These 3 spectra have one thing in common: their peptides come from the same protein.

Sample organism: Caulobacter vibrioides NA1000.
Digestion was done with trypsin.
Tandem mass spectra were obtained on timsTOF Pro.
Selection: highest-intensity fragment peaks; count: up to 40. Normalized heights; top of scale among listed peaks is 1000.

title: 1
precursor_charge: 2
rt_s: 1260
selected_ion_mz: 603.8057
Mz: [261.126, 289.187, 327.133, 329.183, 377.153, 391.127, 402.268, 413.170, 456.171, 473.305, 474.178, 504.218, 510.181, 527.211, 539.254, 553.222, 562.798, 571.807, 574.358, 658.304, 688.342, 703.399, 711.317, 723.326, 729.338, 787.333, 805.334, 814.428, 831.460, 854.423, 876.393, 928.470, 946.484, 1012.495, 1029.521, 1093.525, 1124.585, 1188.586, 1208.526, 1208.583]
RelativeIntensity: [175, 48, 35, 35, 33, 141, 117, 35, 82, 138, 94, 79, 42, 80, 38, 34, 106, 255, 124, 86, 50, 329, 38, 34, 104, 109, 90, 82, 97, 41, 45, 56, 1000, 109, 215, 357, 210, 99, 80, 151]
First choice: LM[+15.9949]DQETALAAK
How sure: 99%
Fragment annotation:
  946.484 y9
  1093.525 y10
  703.399 y7
  571.807 p-CH4SO++
  1029.521 y10-CH4SO
  261.126 b2
  391.127 M[+15.9949]DQ internal
  473.305 y5
  574.358 y6
  402.268 y4
  787.333 b7-H2O
  831.460 y8
  805.334 b7
  814.428 y8-NH3
  504.218 b4
  928.470 y9-H2O
  289.187 y3
  854.423 b8-CH4SO

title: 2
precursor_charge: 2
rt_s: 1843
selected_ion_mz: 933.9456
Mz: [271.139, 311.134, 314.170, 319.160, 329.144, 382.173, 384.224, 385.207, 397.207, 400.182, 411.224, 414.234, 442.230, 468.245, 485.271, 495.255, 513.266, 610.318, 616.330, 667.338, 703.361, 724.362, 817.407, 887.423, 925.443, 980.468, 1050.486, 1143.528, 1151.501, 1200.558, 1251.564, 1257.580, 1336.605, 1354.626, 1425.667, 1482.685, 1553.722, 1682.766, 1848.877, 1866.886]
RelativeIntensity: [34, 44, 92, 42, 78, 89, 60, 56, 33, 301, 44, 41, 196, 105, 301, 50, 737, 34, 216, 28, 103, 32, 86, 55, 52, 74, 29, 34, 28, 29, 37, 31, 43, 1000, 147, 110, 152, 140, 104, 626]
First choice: AIEAGAPGGYYNSPSLDGK
How sure: 99%
Fragment annotation:
  1354.626 y13
  513.266 b6
  1866.886 p
  485.271 a6
  616.330 y6
  442.230 b5
  1553.722 y16
  1425.667 y14
  1682.766 y17
  1482.685 y15
  703.361 y7
  314.170 b3
  817.407 y8
  329.144 EAGA internal
  980.468 y9
  385.207 b4
  887.423 b10
  925.443 p-NH3++
  495.255 b6-H2O
  1336.605 y13-H2O
  319.160 y3
  414.234 y4-H2O
  1251.564 b13
  610.318 b7
  1143.528 y10
  724.362 b9
  1257.580 y12
  1050.486 b11
  1200.558 y11
  667.338 b8

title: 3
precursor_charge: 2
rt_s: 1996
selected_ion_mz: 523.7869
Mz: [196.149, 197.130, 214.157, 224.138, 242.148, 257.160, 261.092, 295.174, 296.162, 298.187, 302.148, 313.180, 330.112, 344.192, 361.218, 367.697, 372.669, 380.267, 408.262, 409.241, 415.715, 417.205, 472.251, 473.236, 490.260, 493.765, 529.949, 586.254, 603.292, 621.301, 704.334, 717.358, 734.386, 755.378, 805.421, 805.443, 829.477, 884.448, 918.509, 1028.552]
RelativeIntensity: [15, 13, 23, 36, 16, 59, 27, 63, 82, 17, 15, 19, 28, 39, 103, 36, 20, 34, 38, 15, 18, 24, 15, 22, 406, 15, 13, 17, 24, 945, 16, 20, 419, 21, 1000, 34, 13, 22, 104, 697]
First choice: QIALMESVR
How sure: 99%
Fragment annotation:
  805.421 y7
  621.301 y5
  734.386 y6
  490.260 y4
  918.509 y8
  361.218 y3
  296.162 b3-NH3
  295.174 b3-H2O
  257.160 y2-NH3
  344.192 y3-NH3
  408.262 b4-H2O
  224.138 b2-H2O
  367.697 y6++
  261.092 ME internal
  603.292 y5-H2O
  214.157 a2
  473.236 y4-NH3
  755.378 b7-H2O
  717.358 y6-NH3
  242.148 b2
  302.148 y5-H2O++
  409.241 b4-NH3
  472.251 y4-H2O

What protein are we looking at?
Conserved hypothetical cytosolic protein (CCNA_01139, A0A0H3C6K4).

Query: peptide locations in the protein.
LMDQETALAAK (179-189), QIALMESVR (258-266), AIEAGAPGGYYNSPSLDGK (388-406).

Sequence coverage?
6% (39 of 607 residues).